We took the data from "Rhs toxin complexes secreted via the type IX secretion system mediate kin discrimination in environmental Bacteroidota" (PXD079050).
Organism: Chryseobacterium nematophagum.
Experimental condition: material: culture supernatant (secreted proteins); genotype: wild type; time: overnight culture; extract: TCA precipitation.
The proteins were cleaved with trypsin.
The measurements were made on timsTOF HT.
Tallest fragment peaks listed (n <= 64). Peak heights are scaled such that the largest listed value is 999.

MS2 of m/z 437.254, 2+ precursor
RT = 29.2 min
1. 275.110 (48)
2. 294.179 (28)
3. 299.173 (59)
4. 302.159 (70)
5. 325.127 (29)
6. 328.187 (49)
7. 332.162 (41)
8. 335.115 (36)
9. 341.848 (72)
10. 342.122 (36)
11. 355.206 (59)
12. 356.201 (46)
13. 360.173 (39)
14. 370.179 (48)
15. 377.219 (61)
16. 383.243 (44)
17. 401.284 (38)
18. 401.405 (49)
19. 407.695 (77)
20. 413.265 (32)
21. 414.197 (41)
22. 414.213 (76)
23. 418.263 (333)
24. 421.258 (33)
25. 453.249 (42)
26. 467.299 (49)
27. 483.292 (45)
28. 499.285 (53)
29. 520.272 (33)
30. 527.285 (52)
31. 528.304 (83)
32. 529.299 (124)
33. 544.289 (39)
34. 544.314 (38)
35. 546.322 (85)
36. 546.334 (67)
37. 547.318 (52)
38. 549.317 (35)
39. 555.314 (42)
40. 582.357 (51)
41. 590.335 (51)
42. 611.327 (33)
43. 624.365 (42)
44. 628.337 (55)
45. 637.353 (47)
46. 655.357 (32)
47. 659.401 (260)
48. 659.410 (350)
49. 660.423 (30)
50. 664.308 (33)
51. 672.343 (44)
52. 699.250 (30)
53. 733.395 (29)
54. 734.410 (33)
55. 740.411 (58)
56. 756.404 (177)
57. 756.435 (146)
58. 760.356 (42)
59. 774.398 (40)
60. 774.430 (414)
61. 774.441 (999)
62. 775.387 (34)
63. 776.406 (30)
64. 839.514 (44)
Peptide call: VDLQGITK
Confidence in the match: medium
Alternatives: VDLQGLTK (very low)
Assignments, taking the likeliest candidate:
1. 275.110 (48) "?"
2. 294.179 (28) "?"
3. 299.173 (59) "internal-LQG"
4. 302.159 (70) "?"
5. 325.127 (29) "?"
6. 328.187 (49) "b3"
7. 332.162 (41) "?"
8. 335.115 (36) "?"
9. 341.848 (72) "?"
10. 342.122 (36) "?"
11. 355.206 (59) "?"
12. 356.201 (46) "?"
13. 360.173 (39) "?"
14. 370.179 (48) "?"
15. 377.219 (61) "?"
16. 383.243 (44) "?"
17. 401.284 (38) "?"
18. 401.405 (49) "?"
19. 407.695 (77) "?"
20. 413.265 (32) "?"
21. 414.197 (41) "internal-DLQG"
22. 414.213 (76) "?"
23. 418.263 (333) "y4"
24. 421.258 (33) "?"
25. 453.249 (42) "?"
26. 467.299 (49) "?"
27. 483.292 (45) "?"
28. 499.285 (53) "?"
29. 520.272 (33) "?"
30. 527.285 (52) "?"
31. 528.304 (83) "y5-H2O"
32. 529.299 (124) "y5-NH3"
33. 544.289 (39) "?"
34. 544.314 (38) "?"
35. 546.322 (85) "y5"
36. 546.334 (67) "?"
37. 547.318 (52) "?"
38. 549.317 (35) "?"
39. 555.314 (42) "?"
40. 582.357 (51) "?"
41. 590.335 (51) "?"
42. 611.327 (33) "?"
43. 624.365 (42) "?"
44. 628.337 (55) "?"
45. 637.353 (47) "?"
46. 655.357 (32) "?"
47. 659.401 (260) "?"
48. 659.410 (350) "y6"
49. 660.423 (30) "?"
50. 664.308 (33) "?"
51. 672.343 (44) "?"
52. 699.250 (30) "?"
53. 733.395 (29) "?"
54. 734.410 (33) "?"
55. 740.411 (58) "?"
56. 756.404 (177) "?"
57. 756.435 (146) "?"
58. 760.356 (42) "?"
59. 774.398 (40) "?"
60. 774.430 (414) "y7"
61. 774.441 (999) "?"
62. 775.387 (34) "?"
63. 776.406 (30) "?"
64. 839.514 (44) "?"